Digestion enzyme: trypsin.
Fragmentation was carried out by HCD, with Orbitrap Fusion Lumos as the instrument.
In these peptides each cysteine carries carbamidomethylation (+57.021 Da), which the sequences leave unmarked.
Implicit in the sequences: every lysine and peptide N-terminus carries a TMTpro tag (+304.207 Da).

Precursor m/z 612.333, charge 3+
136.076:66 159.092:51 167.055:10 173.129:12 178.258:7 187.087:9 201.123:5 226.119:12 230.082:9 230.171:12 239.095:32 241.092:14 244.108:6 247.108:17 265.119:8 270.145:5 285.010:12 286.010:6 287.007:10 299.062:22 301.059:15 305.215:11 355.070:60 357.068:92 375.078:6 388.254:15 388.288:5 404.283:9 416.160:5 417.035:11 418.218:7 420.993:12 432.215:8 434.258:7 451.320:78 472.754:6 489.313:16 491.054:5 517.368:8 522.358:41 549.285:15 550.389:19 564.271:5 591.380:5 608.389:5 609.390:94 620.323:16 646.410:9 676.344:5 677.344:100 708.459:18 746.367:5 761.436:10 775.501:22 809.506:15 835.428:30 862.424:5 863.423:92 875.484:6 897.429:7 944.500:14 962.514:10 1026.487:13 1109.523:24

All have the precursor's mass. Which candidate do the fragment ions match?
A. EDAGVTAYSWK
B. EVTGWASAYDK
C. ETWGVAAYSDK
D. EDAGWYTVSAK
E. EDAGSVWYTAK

D: EDAGWYTVSAK.

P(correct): 99%
Ions assigned: 677.344 = b4, 609.390 = y3, 863.423 = b5, 451.320 = y1, 136.076 = imm Y, 159.092 = imm W, 522.358 = y2, 835.428 = a5, 1109.523 = b7-H2O, 708.459 = y4, 247.108 = internal-YT-H2O, 620.323 = b3, 809.506 = y5, 549.285 = b2, 1026.487 = b6, 173.129 = internal-TV-CO, 305.215 = whole tag, 265.119 = internal-YT, 434.258 = b1, 244.108 = internal-GW, 591.380 = y3-H2O, 201.123 = internal-TV
Another precursor seems to contribute: VLEDNSVPQVK (3+), giving 517.368 = b2, 550.389 = y2, 646.410 = b3, 761.436 = b4, 775.501 = y4, 875.484 = b5, 962.514 = b6